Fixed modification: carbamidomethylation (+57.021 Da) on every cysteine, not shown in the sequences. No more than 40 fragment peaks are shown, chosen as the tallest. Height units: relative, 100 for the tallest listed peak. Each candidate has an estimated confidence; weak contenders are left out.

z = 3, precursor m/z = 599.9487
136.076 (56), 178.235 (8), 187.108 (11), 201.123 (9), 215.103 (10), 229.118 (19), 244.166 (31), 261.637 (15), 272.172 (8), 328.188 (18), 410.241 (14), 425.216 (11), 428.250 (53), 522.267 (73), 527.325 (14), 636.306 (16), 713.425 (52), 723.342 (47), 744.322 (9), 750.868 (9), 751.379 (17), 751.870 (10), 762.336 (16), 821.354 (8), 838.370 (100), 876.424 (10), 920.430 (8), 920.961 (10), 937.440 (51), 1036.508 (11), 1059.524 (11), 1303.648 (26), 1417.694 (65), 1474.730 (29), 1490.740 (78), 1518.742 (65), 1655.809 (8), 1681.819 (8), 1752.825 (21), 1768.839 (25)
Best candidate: IDVMSSEVVDSNPYSR
Assignment confidence: almost certain
Calculated monoisotopic mass: 1796.8251 Da | Mass error: -0.4 ppm | Backbone bonds with an ion: 9 of 15 | Precursor neutral mass: 1796.824 Da | Residues the ladder does not order: I1-D2, M4-E7, Y14-R16
Fragment assignments: 425.216: y3, 522.267: y4, 261.637: y4²⁺, 636.306: y5, 723.342: y6, 838.370: y7, 937.440: y8, 1036.508: y9, 229.118: b2, 328.188: b3, 762.336: b7, 744.322: b7-H2O, 201.123: a2, 187.108: internal DV-CO, 215.103: internal DV, 136.076: Y immonium

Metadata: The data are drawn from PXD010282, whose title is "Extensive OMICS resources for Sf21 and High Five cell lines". The study's record names Spodoptera frugiperda and Trichoplusia ni. Sample conditions: strain: High Five; material: cells; extract: tryptic peptides, high pH reversed-phase prefractionated; method: MaxQuant Andromeda peak list, HCD FTMS. Protease used: trypsin. These are deconvoluted peaks, so an ion of higher charge, the precursor included, can appear at its 1+ m/z.